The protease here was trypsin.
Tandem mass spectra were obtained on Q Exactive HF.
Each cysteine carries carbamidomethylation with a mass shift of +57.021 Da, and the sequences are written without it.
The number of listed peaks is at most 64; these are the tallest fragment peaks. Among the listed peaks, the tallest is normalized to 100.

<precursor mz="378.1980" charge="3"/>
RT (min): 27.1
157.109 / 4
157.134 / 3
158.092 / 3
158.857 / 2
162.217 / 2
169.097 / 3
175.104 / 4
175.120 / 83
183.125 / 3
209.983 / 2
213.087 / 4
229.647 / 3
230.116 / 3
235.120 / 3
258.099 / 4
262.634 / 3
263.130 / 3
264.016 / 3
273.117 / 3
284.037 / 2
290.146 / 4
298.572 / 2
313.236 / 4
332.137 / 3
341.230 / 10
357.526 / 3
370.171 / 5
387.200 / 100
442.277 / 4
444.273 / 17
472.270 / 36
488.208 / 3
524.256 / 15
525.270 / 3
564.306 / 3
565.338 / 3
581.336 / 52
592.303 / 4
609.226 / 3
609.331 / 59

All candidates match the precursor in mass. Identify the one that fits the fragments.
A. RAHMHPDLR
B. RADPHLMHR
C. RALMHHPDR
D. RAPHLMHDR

C (RALMHHPDR). For the b and y ions, the match counts are 1 for A, 1 for B, 8 for C and 2 for D.

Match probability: 99%
Fragment matches:
mz,ion
387.20,y(3)
175.12,y(1)
609.33,b(5)
581.34,a(5)
472.27,b(4)
444.27,a(4)
524.26,y(4)
341.23,b(3)
370.17,y(3)-NH3
290.15,y(2)
313.24,a(3)
213.09,PD internal
157.11,y(1)-H2O
592.30,b(5)-NH3
235.12,HP internal
273.12,y(2)-NH3
262.63,y(4)(2+)
158.09,y(1)-NH3